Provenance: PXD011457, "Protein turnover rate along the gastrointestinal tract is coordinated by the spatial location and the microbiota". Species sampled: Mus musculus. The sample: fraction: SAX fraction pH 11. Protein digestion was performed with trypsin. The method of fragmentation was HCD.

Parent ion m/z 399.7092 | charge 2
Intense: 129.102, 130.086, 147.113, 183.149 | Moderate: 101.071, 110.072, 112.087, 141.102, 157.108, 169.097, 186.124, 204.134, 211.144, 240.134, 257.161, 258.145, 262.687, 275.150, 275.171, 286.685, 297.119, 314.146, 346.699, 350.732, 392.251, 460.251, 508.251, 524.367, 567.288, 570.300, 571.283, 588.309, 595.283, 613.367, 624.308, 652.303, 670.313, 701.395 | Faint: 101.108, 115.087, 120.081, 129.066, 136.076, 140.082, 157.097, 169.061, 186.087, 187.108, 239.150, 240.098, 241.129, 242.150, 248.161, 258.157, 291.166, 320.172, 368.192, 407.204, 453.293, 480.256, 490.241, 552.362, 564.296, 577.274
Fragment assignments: 147.113 -> y1, 204.134 -> y2, 291.166 -> y3, 320.172 -> b2, 407.204 -> b3, 508.251 -> b4, 595.283 -> b5, 652.303 -> b6, 129.102 -> y1-H2O, 130.086 -> y1-NH3, 186.124 -> y2-H2O, 187.108 -> y2-NH3, 490.241 -> b4-H2O, 577.274 -> b5-H2O, 480.256 -> a4, 567.288 -> a5, 624.308 -> a6, 101.108 -> immonium K, 112.087 -> immonium R-NH3, 136.076 -> immonium Y
Likeliest peptide: RYSTSGK
Match probability: 0.99
Modifications: none; Molecular formula: C33H55N11O12; Theoretical neutral mass: 797.4032 Da; Intensity explained: 47%; Cleavages seen: 5 of 6; Organism: Mus musculus; Precursor neutral mass: 797.404 Da; Order taken from the database: R1-Y2